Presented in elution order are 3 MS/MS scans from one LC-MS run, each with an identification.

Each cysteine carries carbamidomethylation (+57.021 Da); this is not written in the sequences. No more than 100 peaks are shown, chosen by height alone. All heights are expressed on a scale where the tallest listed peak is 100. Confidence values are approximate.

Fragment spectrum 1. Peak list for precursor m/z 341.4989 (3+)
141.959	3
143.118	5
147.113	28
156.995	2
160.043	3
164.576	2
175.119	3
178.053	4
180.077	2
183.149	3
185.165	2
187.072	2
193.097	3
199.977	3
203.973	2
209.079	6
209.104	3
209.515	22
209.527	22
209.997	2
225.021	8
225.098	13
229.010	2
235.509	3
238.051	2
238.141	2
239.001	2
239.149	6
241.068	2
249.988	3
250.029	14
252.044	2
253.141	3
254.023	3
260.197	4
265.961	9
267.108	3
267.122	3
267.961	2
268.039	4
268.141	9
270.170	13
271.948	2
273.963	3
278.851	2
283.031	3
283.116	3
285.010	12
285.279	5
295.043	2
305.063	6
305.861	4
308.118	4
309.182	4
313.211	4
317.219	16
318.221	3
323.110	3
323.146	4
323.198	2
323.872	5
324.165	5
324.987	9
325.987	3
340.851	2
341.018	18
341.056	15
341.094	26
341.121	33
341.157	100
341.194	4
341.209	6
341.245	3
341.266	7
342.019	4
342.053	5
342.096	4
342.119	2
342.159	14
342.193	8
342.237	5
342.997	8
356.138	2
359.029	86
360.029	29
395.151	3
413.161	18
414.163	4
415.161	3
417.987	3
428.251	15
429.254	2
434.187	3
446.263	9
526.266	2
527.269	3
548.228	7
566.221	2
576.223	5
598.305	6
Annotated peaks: y1 147.113; b2 225.098; y2 260.197; y3 317.219; y3 M+1 318.221; b3 356.138; b4-H2O 395.151; b4 413.161; b4 M+1 414.163; y4-H2O 428.251; y4-H2O M+1 429.254; y4 446.263; a5 548.228; b5 576.223
Best candidate: HSMGYEGLK isolated at M+1
Confidence: confident
Could also be: n/a
Calculated monoisotopic mass: 1020.4699 Da
Neutral mass: 1021.475 Da (M+1 peak)

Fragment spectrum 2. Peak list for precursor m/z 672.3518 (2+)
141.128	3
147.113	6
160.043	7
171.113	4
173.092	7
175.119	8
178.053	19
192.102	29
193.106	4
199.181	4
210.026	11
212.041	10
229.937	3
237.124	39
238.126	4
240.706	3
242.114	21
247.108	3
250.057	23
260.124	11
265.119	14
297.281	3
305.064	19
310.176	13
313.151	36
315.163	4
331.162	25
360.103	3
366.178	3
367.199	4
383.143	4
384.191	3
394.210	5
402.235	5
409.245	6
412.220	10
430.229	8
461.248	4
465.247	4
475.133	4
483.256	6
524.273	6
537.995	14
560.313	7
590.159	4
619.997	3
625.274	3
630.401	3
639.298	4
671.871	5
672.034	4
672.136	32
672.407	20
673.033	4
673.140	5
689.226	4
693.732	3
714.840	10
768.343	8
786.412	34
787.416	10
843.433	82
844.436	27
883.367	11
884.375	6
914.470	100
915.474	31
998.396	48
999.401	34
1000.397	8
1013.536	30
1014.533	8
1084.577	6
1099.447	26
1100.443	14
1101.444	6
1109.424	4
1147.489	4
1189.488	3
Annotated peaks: internal AV 171.113; internal AT 173.092; y1 175.119; b3-H2O 242.114; b3 260.124; b4-H2O 313.151; b4 331.162; a5 402.235; b5-H2O 412.220; b5 430.229; y4 461.248; b6-H2O 483.256; y5 560.313; y7 786.412; y7 M+1 787.416; y8 843.433; y8 M+1 844.436; y9 914.470; y9 M+1 915.474; y10 1013.536; y10 M+1 1014.533; y11 1084.577
Best candidate: SATAVAGPEVQTGR
Confidence: confident
Could also be: n/a
Calculated monoisotopic mass: 1342.6841 Da
Neutral mass: 1342.689 Da

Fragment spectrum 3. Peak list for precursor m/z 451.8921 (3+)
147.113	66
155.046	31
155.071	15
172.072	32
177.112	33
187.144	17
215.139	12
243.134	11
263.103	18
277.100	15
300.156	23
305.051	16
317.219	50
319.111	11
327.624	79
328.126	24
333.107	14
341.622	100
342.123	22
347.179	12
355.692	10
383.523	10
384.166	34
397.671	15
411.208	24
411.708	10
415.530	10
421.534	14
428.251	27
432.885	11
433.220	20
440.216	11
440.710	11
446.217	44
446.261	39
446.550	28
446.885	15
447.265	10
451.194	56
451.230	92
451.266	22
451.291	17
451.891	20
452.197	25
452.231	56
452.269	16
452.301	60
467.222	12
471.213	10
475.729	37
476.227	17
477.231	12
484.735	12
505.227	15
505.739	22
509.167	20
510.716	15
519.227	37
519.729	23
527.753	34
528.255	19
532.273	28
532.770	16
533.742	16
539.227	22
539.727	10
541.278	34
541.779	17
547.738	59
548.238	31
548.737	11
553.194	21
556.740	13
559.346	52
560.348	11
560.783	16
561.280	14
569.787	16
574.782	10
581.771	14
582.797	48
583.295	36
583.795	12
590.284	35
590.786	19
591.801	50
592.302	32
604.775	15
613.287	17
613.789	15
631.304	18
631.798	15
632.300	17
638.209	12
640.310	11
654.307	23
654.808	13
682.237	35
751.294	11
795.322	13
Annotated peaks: y1 147.113; b2-NH3 155.046; b2 172.072; internal LEG 300.156; y3 317.219; y4-H2O 428.251; y11³⁺ 432.885; parent-NH3³⁺ 446.217; y4 446.261; parent-NH3³⁺ M+1 446.550; parent-NH3³⁺ M+2 446.885; y4 M+1 447.265; parent³⁺ 451.891; y8-H2O²⁺ 475.729; y8-H2O²⁺ M+1 476.227; y8²⁺ 484.735; y9-H2O²⁺ 532.273; y9-H2O²⁺ M+1 532.770; y9²⁺ 541.278; y9²⁺ M+1 541.779; b5 553.194; y5 559.346; y5 M+1 560.348; y10-H2O²⁺ 582.797; y10-H2O²⁺ M+1 583.295; y10-H2O²⁺ M+2 583.795; y10²⁺ 591.801; y10²⁺ M+1 592.302; y11-NH3²⁺ 640.310; b6 682.237; b7 795.322
Best candidate: GNTLEEILEGLK, carrying a calcium ion in place of two protons (+37.947 Da) at an undetermined site
Confidence: probable
Could also be: n/a
Neutral mass: 1352.654 Da

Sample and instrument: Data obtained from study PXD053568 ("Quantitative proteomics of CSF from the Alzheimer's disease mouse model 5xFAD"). Sample: Mus musculus. The study tests how amyloid pathology in the 5xFAD Alzheimer's disease mouse model changes the cerebrospinal fluid proteome, using an improved CSF collection method. CSF from 7-month-old 5xFAD mice and wild-type littermates (n = 5 each) was analysed by label-free LC-MS/MS with both data-dependent and data-independent acquisition. 5 µL CSF digested with LysC/trypsin in ammonium bicarbonate with deoxycholate, reduced and alkylated, STAGE-tip C18 desalting; EASY-nLC 1000, 120 min gradient, Q Exactive HF, DDA and DIA; label-free quantification. Recorded for this sample: material: cerebrospinal fluid. The protease here was trypsin. Acquisition: HCD on Q Exactive HF.